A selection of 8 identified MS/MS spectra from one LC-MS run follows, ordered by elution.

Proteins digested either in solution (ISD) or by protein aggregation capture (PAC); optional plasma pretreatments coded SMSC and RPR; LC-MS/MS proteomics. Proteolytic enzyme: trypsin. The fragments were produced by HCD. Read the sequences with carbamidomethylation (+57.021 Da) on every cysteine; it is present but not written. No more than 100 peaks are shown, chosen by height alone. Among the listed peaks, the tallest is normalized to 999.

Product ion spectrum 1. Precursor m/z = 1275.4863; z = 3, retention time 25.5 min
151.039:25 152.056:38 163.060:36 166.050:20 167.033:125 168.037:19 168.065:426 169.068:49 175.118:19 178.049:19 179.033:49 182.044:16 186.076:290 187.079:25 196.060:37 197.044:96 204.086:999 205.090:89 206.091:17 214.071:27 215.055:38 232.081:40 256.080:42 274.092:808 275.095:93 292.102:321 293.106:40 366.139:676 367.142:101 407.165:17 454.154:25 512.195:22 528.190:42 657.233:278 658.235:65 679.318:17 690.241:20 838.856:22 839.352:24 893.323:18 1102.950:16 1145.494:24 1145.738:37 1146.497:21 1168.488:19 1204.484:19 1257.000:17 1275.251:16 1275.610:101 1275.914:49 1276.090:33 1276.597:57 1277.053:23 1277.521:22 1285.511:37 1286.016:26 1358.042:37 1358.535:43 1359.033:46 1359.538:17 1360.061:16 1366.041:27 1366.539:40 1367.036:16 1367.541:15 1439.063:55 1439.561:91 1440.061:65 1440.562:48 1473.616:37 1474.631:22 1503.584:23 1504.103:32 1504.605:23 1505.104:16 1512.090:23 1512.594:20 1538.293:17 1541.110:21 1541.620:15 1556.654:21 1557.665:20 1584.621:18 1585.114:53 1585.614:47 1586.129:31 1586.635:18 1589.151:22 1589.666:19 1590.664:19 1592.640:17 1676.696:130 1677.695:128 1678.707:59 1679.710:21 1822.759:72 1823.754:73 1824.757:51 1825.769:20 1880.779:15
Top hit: CN(HexNAc4Hex5Fuc1NeuAc2)ASSQFLCSSGR
Assignment confidence: 90%
Error: -1.8 ppm
Explained intensity: 69%
Measured neutral mass: 3823.437 Da
Fragment annotation:
| m/z | ion |
|---|---|
| 175.118 | y1 |
| 679.318 | y6 |
| 168.065 | ox HexNAc-2H2O |
| 186.076 | ox HexNAc-H2O |
| 204.086 | ox HexNAc |
| 274.092 | ox NeuAc-H2O |
| 292.102 | ox NeuAc |
| 366.139 | ox HexHexNAc |
| 512.195 | ox HexHexNAcFuc |
| 528.190 | ox Hex2HexNAc |
| 657.233 | ox HexHexNAcNeuAc |
| 838.856 | Y1^2 |
| 1473.616 | Y0 |
| 1676.696 | Y1 |
| 1822.759 | Y1+Fuc |
| 169.068 | ox HexNAc-2H2O M+1 |
| 187.079 | ox HexNAc-H2O M+1 |
| 205.090 | ox HexNAc M+1 |
| 206.091 | ox HexNAc M+2 |
| 275.095 | ox NeuAc-H2O M+1 |
| 293.106 | ox NeuAc M+1 |
| 367.142 | ox HexHexNAc M+1 |
| 658.235 | ox HexHexNAcNeuAc M+1 |
| 839.352 | Y1^2 M+1 |
| 1474.631 | Y0 M+1 |
| 1677.695 | Y1 M+1 |
| 1678.707 | Y1 M+2 |
| 1679.710 | Y1 M+3 |
| 1823.754 | Y1+Fuc M+1 |
| 1824.757 | Y1+Fuc M+2 |
| 1825.769 | Y1+Fuc M+3 |

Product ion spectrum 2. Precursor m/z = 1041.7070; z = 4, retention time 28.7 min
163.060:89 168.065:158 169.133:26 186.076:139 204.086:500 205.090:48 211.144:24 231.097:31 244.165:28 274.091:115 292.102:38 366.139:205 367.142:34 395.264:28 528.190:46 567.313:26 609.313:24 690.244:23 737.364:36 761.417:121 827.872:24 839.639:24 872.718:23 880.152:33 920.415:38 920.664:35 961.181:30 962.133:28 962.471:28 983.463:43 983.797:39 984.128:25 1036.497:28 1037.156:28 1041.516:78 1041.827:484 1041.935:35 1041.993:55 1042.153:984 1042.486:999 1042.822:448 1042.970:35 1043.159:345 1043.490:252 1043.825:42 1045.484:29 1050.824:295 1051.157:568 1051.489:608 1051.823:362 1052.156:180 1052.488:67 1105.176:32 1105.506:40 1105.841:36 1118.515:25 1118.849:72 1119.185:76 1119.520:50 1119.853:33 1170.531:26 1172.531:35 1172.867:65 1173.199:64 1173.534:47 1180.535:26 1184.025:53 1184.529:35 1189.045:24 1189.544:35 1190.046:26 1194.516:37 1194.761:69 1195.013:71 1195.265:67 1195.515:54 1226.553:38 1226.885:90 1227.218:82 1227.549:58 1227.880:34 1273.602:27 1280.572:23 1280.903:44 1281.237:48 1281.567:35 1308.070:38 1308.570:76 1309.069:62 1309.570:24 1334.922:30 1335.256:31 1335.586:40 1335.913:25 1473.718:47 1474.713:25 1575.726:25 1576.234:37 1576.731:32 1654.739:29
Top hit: KGETWATPNCSEATCEGNNVISLRPR plus an N-glycan near 1216 Da; its composition is open
Assignment confidence: 90%
Measured neutral mass: 4162.799 Da
Fragment annotation:
| m/z | ion |
|---|---|
| 1195.013 | b22-H2O^2 |
| 168.065 | ox HexNAc-2H2O |
| 186.076 | ox HexNAc-H2O |
| 204.086 | ox HexNAc |
| 366.139 | ox HexHexNAc |
| 528.190 | ox Hex2HexNAc |
| 1050.824 | Y1^3 |
| 1118.515 | Y2^3 |
| 1172.531 | Y3^3 |
| 1226.553 | Y4^3 |
| 1280.572 | Y5^3 |
| 1575.726 | Y1^2 |
| 231.097 | int(ET) |
| 205.090 | ox HexNAc M+1 |
| 367.142 | ox HexHexNAc M+1 |
| 1051.157 | Y1^3 M+1 |
| 1051.489 | Y1^3 M+2 |
| 1051.823 | Y1^3 M+3 |
| 1118.849 | Y2^3 M+1 |
| 1119.185 | Y2^3 M+2 |
| 1119.520 | Y2^3 M+3 |
| 1172.867 | Y3^3 M+1 |
| 1173.199 | Y3^3 M+2 |
| 1173.534 | Y3^3 M+3 |
| 1195.515 | b22-H2O^2 M+1 |
| 1226.885 | Y4^3 M+1 |
| 1227.218 | Y4^3 M+2 |
| 1227.549 | Y4^3 M+3 |
| 1280.903 | Y5^3 M+1 |
| 1281.237 | Y5^3 M+2 |
| 1281.567 | Y5^3 M+3 |
| 1576.234 | Y1^2 M+1 |
| 1576.731 | Y1^2 M+2 |

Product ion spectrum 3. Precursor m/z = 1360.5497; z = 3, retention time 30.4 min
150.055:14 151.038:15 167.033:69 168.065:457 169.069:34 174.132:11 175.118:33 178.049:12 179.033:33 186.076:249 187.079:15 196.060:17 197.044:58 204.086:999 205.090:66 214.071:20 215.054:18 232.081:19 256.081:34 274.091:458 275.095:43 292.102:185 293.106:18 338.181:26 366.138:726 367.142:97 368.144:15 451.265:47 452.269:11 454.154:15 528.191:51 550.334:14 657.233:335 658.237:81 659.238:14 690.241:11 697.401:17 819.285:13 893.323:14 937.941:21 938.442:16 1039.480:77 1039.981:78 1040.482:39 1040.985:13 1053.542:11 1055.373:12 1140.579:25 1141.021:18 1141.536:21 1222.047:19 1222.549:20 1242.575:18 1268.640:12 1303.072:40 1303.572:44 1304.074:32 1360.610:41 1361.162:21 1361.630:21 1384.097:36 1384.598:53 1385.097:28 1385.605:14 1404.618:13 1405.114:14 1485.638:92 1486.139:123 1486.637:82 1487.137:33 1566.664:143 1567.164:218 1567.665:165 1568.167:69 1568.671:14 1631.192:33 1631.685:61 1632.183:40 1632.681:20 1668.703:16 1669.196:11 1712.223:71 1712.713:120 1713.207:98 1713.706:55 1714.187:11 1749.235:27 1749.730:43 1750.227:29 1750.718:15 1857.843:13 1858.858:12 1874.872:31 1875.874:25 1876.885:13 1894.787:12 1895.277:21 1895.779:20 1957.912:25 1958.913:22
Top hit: YNSQN(HexNAc4Hex5NeuAc2)QSNNQFVLYR
Assignment confidence: 90%
Error: -3.9 ppm
Explained intensity: 67%
Measured neutral mass: 4078.627 Da
Fragment annotation:
| m/z | ion |
|---|---|
| 175.118 | y1 |
| 338.181 | y2 |
| 451.265 | y3 |
| 550.334 | y4 |
| 697.401 | y5 |
| 1053.542 | y8 |
| 1140.579 | y9 |
| 1268.640 | y10 |
| 168.065 | ox HexNAc-2H2O |
| 186.076 | ox HexNAc-H2O |
| 204.086 | ox HexNAc |
| 274.091 | ox NeuAc-H2O |
| 292.102 | ox NeuAc |
| 366.138 | ox HexHexNAc |
| 528.191 | ox Hex2HexNAc |
| 657.233 | ox HexHexNAcNeuAc |
| 937.941 | Y0^2 |
| 1039.480 | Y1^2 |
| 1141.021 | Y2^2 |
| 1222.047 | Y3^2 |
| 1303.072 | Y4^2 |
| 1384.097 | Y5^2 |
| 1874.872 | Y0 |
| 169.069 | ox HexNAc-2H2O M+1 |
| 187.079 | ox HexNAc-H2O M+1 |
| 205.090 | ox HexNAc M+1 |
| 275.095 | ox NeuAc-H2O M+1 |
| 293.106 | ox NeuAc M+1 |
| 367.142 | ox HexHexNAc M+1 |
| 368.144 | ox HexHexNAc M+2 |
| 452.269 | y3 M+1 |
| 658.237 | ox HexHexNAcNeuAc M+1 |
| 659.238 | ox HexHexNAcNeuAc M+2 |
| 938.442 | Y0^2 M+1 |
| 1039.981 | Y1^2 M+1 |
| 1040.482 | Y1^2 M+2 |
| 1040.985 | Y1^2 M+3 |
| 1222.549 | Y3^2 M+1 |
| 1303.572 | Y4^2 M+1 |
| 1304.074 | Y4^2 M+2 |
| 1384.598 | Y5^2 M+1 |
| 1385.097 | Y5^2 M+2 |
| 1385.605 | Y5^2 M+3 |
| 1875.874 | Y0 M+1 |
| 1876.885 | Y0 M+2 |

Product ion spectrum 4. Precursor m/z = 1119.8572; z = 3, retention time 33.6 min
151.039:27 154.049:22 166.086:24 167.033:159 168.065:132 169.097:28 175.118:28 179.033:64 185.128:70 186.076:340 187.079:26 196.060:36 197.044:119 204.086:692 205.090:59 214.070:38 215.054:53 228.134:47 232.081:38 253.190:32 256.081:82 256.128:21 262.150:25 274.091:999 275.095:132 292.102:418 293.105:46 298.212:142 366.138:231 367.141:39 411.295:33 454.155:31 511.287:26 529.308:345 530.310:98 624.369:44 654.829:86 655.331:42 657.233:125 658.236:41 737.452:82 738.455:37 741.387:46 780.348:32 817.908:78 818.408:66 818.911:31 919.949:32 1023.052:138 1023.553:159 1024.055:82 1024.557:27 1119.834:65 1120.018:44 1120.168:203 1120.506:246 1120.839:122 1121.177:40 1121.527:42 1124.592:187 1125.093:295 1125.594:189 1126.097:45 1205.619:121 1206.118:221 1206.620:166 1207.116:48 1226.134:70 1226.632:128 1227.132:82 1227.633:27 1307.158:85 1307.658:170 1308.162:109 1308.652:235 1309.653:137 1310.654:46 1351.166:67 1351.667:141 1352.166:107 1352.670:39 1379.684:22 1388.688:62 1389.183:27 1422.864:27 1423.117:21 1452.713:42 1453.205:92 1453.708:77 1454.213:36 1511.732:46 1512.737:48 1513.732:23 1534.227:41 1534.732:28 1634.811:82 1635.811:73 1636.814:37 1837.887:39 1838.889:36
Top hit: LAILPASAPPATSNPDPAVSR and O-linked sugar of composition HexNAc2Hex2NeuAc2 (+1312.455 Da), position not fixed by the fragments
Assignment confidence: 90%
Measured neutral mass: 3356.550 Da
Fragment annotation:
| m/z | ion |
|---|---|
| 175.118 | y1 |
| 262.150 | y2 |
| 529.308 | y5 |
| 741.387 | y7 |
| 1308.652 | y13 |
| 654.829 | y13^2 |
| 1379.684 | y14 |
| 1634.811 | y17 |
| 817.908 | y17^2 |
| 185.128 | b2 |
| 298.212 | b3 |
| 411.295 | b4 |
| 737.452 | b8 |
| 168.065 | ox HexNAc-2H2O |
| 186.076 | ox HexNAc-H2O |
| 204.086 | ox HexNAc |
| 274.091 | ox NeuAc-H2O |
| 292.102 | ox NeuAc |
| 366.138 | ox HexHexNAc |
| 657.233 | ox HexHexNAcNeuAc |
| 1023.052 | Y0^2 |
| 1124.592 | Y1^2 |
| 169.097 | int(PA) |
| 256.128 | int(PAS) |
| 187.079 | ox HexNAc-H2O M+1 |
| 205.090 | ox HexNAc M+1 |
| 275.095 | ox NeuAc-H2O M+1 |
| 293.105 | ox NeuAc M+1 |
| 367.141 | ox HexHexNAc M+1 |
| 530.310 | y5 M+1 |
| 655.331 | y13^2 M+1 |
| 658.236 | ox HexHexNAcNeuAc M+1 |
| 738.455 | b8 M+1 |
| 818.408 | y17^2 M+1 |
| 818.911 | y17^2 M+2 |
| 1023.553 | Y0^2 M+1 |
| 1024.055 | Y0^2 M+2 |
| 1024.557 | Y0^2 M+3 |
| 1125.093 | Y1^2 M+1 |
| 1125.594 | Y1^2 M+2 |
| 1126.097 | Y1^2 M+3 |
| 1309.653 | y13 M+1 |
| 1310.654 | y13 M+2 |
| 1635.811 | y17 M+1 |
| 1636.814 | y17 M+2 |

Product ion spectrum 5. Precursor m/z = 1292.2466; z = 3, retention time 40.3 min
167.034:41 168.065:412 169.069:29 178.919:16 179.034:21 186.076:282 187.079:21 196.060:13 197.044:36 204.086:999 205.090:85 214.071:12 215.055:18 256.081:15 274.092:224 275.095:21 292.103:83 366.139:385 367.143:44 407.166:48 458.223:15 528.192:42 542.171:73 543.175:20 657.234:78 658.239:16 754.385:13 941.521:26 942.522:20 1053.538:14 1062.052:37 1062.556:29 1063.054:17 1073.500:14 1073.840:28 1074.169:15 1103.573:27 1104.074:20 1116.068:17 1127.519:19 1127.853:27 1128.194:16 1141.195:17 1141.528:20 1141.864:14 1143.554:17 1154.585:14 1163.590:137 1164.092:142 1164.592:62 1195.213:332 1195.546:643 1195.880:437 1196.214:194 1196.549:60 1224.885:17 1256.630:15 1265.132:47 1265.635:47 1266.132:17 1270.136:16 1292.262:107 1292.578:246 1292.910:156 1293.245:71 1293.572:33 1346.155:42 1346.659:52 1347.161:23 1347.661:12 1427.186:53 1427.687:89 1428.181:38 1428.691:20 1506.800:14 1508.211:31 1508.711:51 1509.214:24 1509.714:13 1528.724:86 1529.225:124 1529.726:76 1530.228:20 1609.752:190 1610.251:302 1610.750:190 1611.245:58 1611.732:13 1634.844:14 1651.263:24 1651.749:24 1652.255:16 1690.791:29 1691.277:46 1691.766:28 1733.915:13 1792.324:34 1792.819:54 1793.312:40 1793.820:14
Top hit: VDKDLQSLEDILHQVEN(HexNAc4Hex4NeuAc1)K
Assignment confidence: 90%
Error: +0.8 ppm
Explained intensity: 47%
Measured neutral mass: 3873.718 Da
Fragment annotation:
| m/z | ion |
|---|---|
| 754.385 | y6 |
| 458.223 | b4 |
| 1143.554 | b10 |
| 1256.630 | b11 |
| 1506.800 | b13 |
| 1634.844 | b14 |
| 1733.915 | b15 |
| 168.065 | ox HexNAc-2H2O |
| 186.076 | ox HexNAc-H2O |
| 204.086 | ox HexNAc |
| 274.092 | ox NeuAc-H2O |
| 292.103 | ox NeuAc |
| 366.139 | ox HexHexNAc |
| 528.192 | ox Hex2HexNAc |
| 657.234 | ox HexHexNAcNeuAc |
| 1062.052 | Y0^2 |
| 1163.590 | Y1^2 |
| 1265.132 | Y2^2 |
| 1346.155 | Y3^2 |
| 1427.186 | Y4^2 |
| 1508.211 | Y5^2 |
| 169.069 | ox HexNAc-2H2O M+1 |
| 187.079 | ox HexNAc-H2O M+1 |
| 205.090 | ox HexNAc M+1 |
| 275.095 | ox NeuAc-H2O M+1 |
| 367.143 | ox HexHexNAc M+1 |
| 658.239 | ox HexHexNAcNeuAc M+1 |
| 1062.556 | Y0^2 M+1 |
| 1063.054 | Y0^2 M+2 |
| 1164.092 | Y1^2 M+1 |
| 1164.592 | Y1^2 M+2 |
| 1265.635 | Y2^2 M+1 |
| 1266.132 | Y2^2 M+2 |
| 1346.659 | Y3^2 M+1 |
| 1347.161 | Y3^2 M+2 |
| 1347.661 | Y3^2 M+3 |
| 1427.687 | Y4^2 M+1 |
| 1428.181 | Y4^2 M+2 |
| 1428.691 | Y4^2 M+3 |
| 1508.711 | Y5^2 M+1 |
| 1509.214 | Y5^2 M+2 |
| 1509.714 | Y5^2 M+3 |

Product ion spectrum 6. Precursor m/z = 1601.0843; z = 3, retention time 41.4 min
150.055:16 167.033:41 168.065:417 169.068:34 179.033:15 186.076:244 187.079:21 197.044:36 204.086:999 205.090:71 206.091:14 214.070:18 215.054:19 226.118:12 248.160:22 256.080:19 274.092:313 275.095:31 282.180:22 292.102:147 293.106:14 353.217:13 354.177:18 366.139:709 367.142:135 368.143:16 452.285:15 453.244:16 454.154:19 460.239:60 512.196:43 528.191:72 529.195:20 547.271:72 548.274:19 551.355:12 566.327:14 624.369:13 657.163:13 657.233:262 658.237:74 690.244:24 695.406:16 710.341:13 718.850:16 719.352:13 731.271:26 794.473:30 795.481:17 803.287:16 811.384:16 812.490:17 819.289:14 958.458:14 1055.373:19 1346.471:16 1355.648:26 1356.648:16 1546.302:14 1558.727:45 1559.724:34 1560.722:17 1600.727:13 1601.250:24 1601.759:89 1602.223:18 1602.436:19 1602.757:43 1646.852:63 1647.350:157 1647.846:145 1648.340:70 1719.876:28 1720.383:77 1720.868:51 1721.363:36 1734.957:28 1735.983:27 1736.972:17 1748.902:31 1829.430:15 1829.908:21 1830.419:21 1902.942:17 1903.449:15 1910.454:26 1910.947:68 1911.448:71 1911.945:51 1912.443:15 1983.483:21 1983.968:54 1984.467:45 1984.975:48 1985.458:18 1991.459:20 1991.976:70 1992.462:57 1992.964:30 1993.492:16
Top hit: VTVLGVATAPQQVLSNGVPVSNFTYSPDTK with an N-glycan of about 1712 Da, composition not settled
Assignment confidence: 90%
Measured neutral mass: 4800.231 Da
Fragment annotation:
| m/z | ion |
|---|---|
| 248.160 | y2 |
| 460.239 | y4 |
| 547.271 | y5 |
| 710.341 | y6 |
| 811.384 | y7 |
| 958.458 | y8 |
| 1355.648 | y12 |
| 812.490 | b9 |
| 1734.957 | b18 |
| 718.850 | y13-H2O^2 |
| 282.180 | b3-H2O |
| 452.285 | b5-H2O |
| 551.355 | b6-H2O |
| 794.473 | b9-H2O |
| 168.065 | ox HexNAc-2H2O |
| 186.076 | ox HexNAc-H2O |
| 204.086 | ox HexNAc |
| 366.139 | ox HexHexNAc |
| 512.196 | ox HexHexNAcFuc |
| 528.191 | ox Hex2HexNAc |
| 1646.852 | Y1^2 |
| 1719.876 | Y1+Fuc^2 |
| 1829.430 | Y3^2 |
| 1910.454 | Y4^2 |
| 1991.459 | Y5^2 |
| 226.118 | int(PQ) |
| 353.217 | int(GVPV) |
| 354.177 | int(PQQ) |
| 453.244 | int(PQQV) |
| 566.327 | int(PQQVL) |
| 169.068 | ox HexNAc-2H2O M+1 |
| 187.079 | ox HexNAc-H2O M+1 |
| 205.090 | ox HexNAc M+1 |
| 206.091 | ox HexNAc M+2 |
| 367.142 | ox HexHexNAc M+1 |
| 368.143 | ox HexHexNAc M+2 |
| 529.195 | ox Hex2HexNAc M+1 |
| 548.274 | y5 M+1 |
| 719.352 | y13-H2O^2 M+1 |
| 795.481 | b9-H2O M+1 |
| 1356.648 | y12 M+1 |
| 1647.350 | Y1^2 M+1 |
| 1647.846 | Y1^2 M+2 |
| 1648.340 | Y1^2 M+3 |
| 1720.383 | Y1+Fuc^2 M+1 |
| 1910.947 | Y4^2 M+1 |
| 1911.448 | Y4^2 M+2 |
| 1911.945 | Y4^2 M+3 |
| 1991.976 | Y5^2 M+1 |
| 1992.462 | Y5^2 M+2 |
| 1992.964 | Y5^2 M+3 |

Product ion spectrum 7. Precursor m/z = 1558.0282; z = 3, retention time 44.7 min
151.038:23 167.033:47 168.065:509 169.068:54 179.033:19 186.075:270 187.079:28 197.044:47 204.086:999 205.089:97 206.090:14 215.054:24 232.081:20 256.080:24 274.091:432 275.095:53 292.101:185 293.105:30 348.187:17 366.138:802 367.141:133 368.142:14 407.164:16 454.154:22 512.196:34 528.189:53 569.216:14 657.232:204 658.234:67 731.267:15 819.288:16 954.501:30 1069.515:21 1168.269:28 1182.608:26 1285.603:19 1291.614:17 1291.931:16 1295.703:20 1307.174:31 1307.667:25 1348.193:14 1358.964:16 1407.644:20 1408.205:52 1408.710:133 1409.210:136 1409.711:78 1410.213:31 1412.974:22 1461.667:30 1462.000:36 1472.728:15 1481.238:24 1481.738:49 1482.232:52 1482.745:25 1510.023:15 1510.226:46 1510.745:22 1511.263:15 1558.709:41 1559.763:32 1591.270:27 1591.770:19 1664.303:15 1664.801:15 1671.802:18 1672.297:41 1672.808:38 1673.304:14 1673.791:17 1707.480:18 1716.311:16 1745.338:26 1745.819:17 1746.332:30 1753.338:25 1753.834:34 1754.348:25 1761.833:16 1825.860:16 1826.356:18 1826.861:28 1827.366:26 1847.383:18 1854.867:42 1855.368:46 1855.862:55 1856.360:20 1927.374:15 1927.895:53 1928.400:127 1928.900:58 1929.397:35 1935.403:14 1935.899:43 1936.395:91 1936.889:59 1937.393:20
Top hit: AFEN(HexNAc4Hex5Fuc1NeuAc1)VTDLQWLILDHNLLENSK
Assignment confidence: 90%
Error: -0.1 ppm
Explained intensity: 72%
Measured neutral mass: 4671.063 Da
Fragment annotation:
| m/z | ion |
|---|---|
| 348.187 | y3 |
| 954.501 | y8 |
| 1069.515 | y9 |
| 1182.608 | y10 |
| 1295.703 | y11 |
| 168.065 | ox HexNAc-2H2O |
| 186.075 | ox HexNAc-H2O |
| 204.086 | ox HexNAc |
| 274.091 | ox NeuAc-H2O |
| 292.101 | ox NeuAc |
| 366.138 | ox HexHexNAc |
| 512.196 | ox HexHexNAcFuc |
| 528.189 | ox Hex2HexNAc |
| 657.232 | ox HexHexNAcNeuAc |
| 1408.205 | Y1^2 |
| 1481.238 | Y1+Fuc^2 |
| 1671.802 | Y4^2 |
| 169.068 | ox HexNAc-2H2O M+1 |
| 187.079 | ox HexNAc-H2O M+1 |
| 205.089 | ox HexNAc M+1 |
| 275.095 | ox NeuAc-H2O M+1 |
| 293.105 | ox NeuAc M+1 |
| 367.141 | ox HexHexNAc M+1 |
| 368.142 | ox HexHexNAc M+2 |
| 658.234 | ox HexHexNAcNeuAc M+1 |
| 1408.710 | Y1^2 M+1 |
| 1409.210 | Y1^2 M+2 |
| 1409.711 | Y1^2 M+3 |
| 1481.738 | Y1+Fuc^2 M+1 |
| 1482.232 | Y1+Fuc^2 M+2 |
| 1482.745 | Y1+Fuc^2 M+3 |
| 1672.297 | Y4^2 M+1 |
| 1672.808 | Y4^2 M+2 |
| 1673.304 | Y4^2 M+3 |

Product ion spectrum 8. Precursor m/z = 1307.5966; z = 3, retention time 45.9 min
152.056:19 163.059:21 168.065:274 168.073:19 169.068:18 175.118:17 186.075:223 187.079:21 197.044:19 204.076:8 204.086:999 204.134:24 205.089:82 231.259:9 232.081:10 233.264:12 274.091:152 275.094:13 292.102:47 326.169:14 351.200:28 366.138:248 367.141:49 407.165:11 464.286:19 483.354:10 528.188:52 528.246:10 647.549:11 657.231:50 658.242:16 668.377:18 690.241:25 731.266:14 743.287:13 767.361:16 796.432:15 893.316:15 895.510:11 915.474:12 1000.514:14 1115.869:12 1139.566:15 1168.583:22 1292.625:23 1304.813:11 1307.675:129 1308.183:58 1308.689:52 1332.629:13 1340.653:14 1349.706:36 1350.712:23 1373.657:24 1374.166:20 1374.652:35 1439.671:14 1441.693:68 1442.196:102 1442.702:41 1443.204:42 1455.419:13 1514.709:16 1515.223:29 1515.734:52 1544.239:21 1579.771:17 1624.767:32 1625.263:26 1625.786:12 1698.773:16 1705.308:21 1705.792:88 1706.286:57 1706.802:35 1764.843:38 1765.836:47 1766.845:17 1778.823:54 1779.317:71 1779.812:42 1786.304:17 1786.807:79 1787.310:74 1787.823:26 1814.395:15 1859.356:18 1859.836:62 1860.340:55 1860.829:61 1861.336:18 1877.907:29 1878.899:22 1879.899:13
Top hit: GTEVNTTVIGENDPIDEVQGFLFGK, glycosylated (about 1241 Da of glycan, composition uncertain)
Assignment confidence: 90%
Measured neutral mass: 3919.768 Da
Fragment annotation:
| m/z | ion |
|---|---|
| 204.134 | y2 |
| 351.200 | y3 |
| 464.286 | y4 |
| 668.377 | y6 |
| 796.432 | y7 |
| 895.510 | y8 |
| 1139.566 | y10 |
| 1349.706 | y12 |
| 1764.843 | y16 |
| 1877.907 | y17 |
| 915.474 | b9 |
| 168.065 | ox HexNAc-2H2O |
| 186.075 | ox HexNAc-H2O |
| 204.086 | ox HexNAc |
| 366.138 | ox HexHexNAc |
| 528.188 | ox Hex2HexNAc |
| 1441.693 | Y1^2 |
| 1514.709 | Y1+Fuc^2 |
| 1705.308 | Y4^2 |
| 1786.304 | Y5^2 |
| 326.169 | int(DPI) |
| 169.068 | ox HexNAc-2H2O M+1 |
| 187.079 | ox HexNAc-H2O M+1 |
| 205.089 | ox HexNAc M+1 |
| 367.141 | ox HexHexNAc M+1 |
| 1350.712 | y12 M+1 |
| 1442.196 | Y1^2 M+1 |
| 1442.702 | Y1^2 M+2 |
| 1443.204 | Y1^2 M+3 |
| 1515.223 | Y1+Fuc^2 M+1 |
| 1515.734 | Y1+Fuc^2 M+2 |
| 1765.836 | y16 M+1 |
| 1766.845 | y16 M+2 |
| 1878.899 | y17 M+1 |
| 1879.899 | y17 M+2 |